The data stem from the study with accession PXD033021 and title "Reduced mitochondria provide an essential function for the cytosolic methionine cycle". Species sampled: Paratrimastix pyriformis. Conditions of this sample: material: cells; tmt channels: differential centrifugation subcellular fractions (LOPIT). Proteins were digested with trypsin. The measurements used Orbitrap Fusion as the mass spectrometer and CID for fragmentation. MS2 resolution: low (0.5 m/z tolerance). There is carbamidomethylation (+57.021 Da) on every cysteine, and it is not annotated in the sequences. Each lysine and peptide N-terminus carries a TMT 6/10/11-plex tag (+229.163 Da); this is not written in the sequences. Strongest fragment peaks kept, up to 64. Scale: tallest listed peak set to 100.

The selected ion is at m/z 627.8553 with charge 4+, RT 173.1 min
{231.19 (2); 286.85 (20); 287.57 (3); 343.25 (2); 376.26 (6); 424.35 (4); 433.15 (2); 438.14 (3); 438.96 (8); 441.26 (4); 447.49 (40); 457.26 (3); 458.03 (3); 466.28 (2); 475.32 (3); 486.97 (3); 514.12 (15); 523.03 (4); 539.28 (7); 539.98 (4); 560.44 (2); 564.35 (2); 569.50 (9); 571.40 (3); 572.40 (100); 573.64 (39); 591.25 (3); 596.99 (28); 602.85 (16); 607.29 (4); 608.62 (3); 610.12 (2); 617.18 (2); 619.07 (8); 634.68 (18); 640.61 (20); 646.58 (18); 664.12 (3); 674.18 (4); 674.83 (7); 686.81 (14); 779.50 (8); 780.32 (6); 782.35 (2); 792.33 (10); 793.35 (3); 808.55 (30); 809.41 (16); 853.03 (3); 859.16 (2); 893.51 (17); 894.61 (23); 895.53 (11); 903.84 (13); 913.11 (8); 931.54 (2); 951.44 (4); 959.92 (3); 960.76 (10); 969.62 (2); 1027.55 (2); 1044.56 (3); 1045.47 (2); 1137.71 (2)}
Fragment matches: y3++ 286.85; y1 376.26; b6++ 447.49; y2 475.32; b8++ 569.50; y3 572.40; b3 607.29; y10++ 686.81; b5 792.33; b5 M+1 793.35; y12++ 808.55; y13++ 859.16; b6 893.51
Top hit: ETFGQTPFPMPLFTLPVK
ID confidence: 99%
Error: +0.7 ppm | Backbone bonds with an ion: 7 of 17 | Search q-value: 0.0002 | Source protein: Etoposide-induced protein 2.4-domain-containing protein (PAPYR_3829, A0ABQ8UPA2) | Measured neutral mass: 2507.392 Da | Stretches of unproven order: E1-F3, G4-Q5, P7-F8, P9-L15